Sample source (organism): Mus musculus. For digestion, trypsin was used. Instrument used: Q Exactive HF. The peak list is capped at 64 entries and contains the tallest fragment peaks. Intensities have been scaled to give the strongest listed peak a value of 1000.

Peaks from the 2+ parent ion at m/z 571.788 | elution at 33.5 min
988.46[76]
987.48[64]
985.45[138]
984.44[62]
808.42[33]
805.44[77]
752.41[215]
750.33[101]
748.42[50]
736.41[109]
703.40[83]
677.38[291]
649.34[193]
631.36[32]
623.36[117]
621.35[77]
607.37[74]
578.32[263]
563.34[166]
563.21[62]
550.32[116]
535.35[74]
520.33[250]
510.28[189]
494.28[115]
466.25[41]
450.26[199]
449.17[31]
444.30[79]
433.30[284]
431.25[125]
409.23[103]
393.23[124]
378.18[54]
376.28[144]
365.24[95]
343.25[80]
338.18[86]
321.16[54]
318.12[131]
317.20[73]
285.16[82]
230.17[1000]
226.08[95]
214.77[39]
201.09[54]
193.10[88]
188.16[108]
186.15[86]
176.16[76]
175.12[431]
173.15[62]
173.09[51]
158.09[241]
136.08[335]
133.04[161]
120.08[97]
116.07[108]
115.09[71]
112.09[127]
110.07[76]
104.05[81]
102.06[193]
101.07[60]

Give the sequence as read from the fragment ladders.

With m/z 571.788 and charge 2+, the precursor has a neutral mass of 1141.561 Da.

For the b series, read from the N-terminus and start from a proton (1.007):
b1 393.23: +392.22 = Y with the terminal +229.16
b2 450.26: +57.03 = G
b3 563.34: +113.08 = L/I
b4 677.38: +114.04 = N
b5 808.42: +131.04 = M
Subtracting water and the last b ion from MH+: 316.14 = a gap (could be C(+57.02) + R, in either order)

Together the steps give (+229.16)-YGLNM<gap 316.14>, with each open stretch written as its mass. L is written for L/I.

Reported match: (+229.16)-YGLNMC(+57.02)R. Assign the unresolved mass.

Gap 316.14 -> C(+57.02)R (316.132)
Its calculated mass is 1141.558 Da, and the precursor gives 1141.561.

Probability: 0.99
Fragment matches: whole tag (230.17), y1 (175.12), immonium Y (136.08), b4 (677.38), y1-NH3 (158.09), b2 (450.26), b3 (563.34), immonium C(cam) (133.04), y2-NH3 (318.12), immonium R-NH3 (112.09), b1 (393.23), a1 (365.24), internal GLN (285.16), immonium M (104.05), a3 (535.35), y4-NH3 (563.21), b5 (808.42), y3-NH3 (449.17)